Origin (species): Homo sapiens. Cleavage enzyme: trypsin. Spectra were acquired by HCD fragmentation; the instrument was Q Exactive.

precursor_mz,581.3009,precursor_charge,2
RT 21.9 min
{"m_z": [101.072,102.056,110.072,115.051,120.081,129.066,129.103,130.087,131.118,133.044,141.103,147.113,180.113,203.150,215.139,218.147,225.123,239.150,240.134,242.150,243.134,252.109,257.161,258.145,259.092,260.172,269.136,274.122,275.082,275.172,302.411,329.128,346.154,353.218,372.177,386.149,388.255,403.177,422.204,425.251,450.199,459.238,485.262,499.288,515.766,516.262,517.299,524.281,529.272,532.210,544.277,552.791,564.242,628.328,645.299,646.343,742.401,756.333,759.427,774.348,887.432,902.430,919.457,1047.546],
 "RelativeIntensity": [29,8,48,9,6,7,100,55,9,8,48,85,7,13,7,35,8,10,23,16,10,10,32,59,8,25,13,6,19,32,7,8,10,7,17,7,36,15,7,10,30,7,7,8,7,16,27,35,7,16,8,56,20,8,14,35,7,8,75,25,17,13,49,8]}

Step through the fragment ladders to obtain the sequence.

The precursor ion (m/z 581.3009, charge 2+) has a neutral mass of 1160.587 Da.

y fragments, read from the C-terminus, starting with one water and one proton (19.018):
y1 147.113: +128.095 = K
y2 275.172: +128.059 = Q
y3 388.255: +113.083 = L/I
y4 517.299: +129.044 = E
y5 646.343: +129.044 = E
y6 759.427: +113.084 = L/I
y7 919.457: +160.030 = C(+57.02)
Mass difference, last y ion to MH+: 242.14 = a gap (could be E + L/I, or K + N, in either order)

The b-ion series, read from the N-terminus, with a start of 1.007 (one proton):
b ion 403.177: +402.170 = a gap, not read here
b ion 516.262: +113.085 = L/I
b ion 645.299: +129.037 = E
b ion 774.348: +129.049 = E
b ion 887.432: +113.084 = L/I
MH+ minus water minus the last b ion: 256.15 = a gap (could be K + Q, in either order)

The steps fix <gap 242.14>C[Carbamidomethyl]LEELQK, where a mass stands for residues that they leave open. Any L could be I.

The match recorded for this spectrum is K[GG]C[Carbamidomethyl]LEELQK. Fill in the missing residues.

242.14: K[GG], 242.138 by calculation
The peptide's calculated mass is 1160.586 Da.

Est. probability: 99%
Peak assignments: y1 at 147.113, y2 at 275.172, y3 at 388.255, y4 at 517.299, y5 at 646.343, y6 at 759.427, y7 at 919.457, b2 at 403.177, b3 at 516.262, b4 at 645.299, b5 at 774.348, b6 at 887.432, y1-H2O at 129.103, y1-NH3 at 130.087, y2-H2O at 257.161, y2-NH3 at 258.145, y4-H2O at 499.288, y5-H2O at 628.328, y6-NH3 at 742.401, y7-NH3 at 902.430, b2-NH3 at 386.149, b5-H2O at 756.333, int. LE-CO at 215.139, int. LE-H2O at 225.123, int. LQ at 242.150, int. LE at 243.134, int. EE at 259.092, int. C[Carbamidomethyl]L at 274.122, int. LEE at 372.177, int. LEEL at 485.262, int. C[Carbamidomethyl]LEE at 532.210, imm Q at 101.072, imm E at 102.056, imm C(cam) at 133.044